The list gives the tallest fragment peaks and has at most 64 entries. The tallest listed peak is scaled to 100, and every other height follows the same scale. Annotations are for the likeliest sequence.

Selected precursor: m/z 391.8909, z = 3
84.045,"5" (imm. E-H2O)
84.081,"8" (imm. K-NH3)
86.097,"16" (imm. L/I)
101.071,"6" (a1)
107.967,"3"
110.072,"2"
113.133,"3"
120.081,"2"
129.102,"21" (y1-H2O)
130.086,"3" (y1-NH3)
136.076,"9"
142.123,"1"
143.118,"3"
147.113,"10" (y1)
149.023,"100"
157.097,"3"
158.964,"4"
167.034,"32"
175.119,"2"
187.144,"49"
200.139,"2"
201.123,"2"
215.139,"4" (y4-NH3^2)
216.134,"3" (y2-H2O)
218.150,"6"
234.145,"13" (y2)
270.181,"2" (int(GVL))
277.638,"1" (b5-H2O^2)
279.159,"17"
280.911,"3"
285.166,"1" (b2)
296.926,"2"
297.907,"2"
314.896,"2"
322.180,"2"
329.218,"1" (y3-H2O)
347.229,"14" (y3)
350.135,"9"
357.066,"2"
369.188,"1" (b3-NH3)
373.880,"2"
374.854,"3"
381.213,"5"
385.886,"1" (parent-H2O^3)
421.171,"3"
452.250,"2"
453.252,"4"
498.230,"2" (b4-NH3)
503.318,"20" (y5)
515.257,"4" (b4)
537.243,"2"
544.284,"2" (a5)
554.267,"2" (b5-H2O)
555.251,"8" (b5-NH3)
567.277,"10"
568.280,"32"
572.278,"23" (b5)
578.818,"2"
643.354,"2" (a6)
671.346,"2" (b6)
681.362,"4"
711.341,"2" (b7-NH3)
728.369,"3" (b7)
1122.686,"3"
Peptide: QRTEGVGVLSK
Confidence in the match: 99%
Theoretical neutral mass: 1172.6513 Da
Share of listed intensity explained: 35%
Bonds covered: 8 of 10
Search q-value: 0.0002
Source protein: NADH-quinone oxidoreductase subunit D (nuoD, A0A060HPD0)
Residues: 217-227
Taxon: Nitrososphaera viennensis
Neutral mass: 1172.651 Da
Stretches of unproven order: Q1-R2, T3-E4

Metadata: organism=Nitrososphaera viennensis EN76. The sample: strain: EN76; material: membrane fraction; medium: freshwater medium with ammonium chloride and pyruvate; setting: continuous bioreactor culture; extract: n-dodecyl-beta-D-maltoside solubilised membrane proteins, gel bands. The proteins had been digested by trypsin. The measurements were made on Q Exactive HF. These are deconvoluted peaks, so an ion of higher charge, the precursor included, can appear at its 1+ m/z.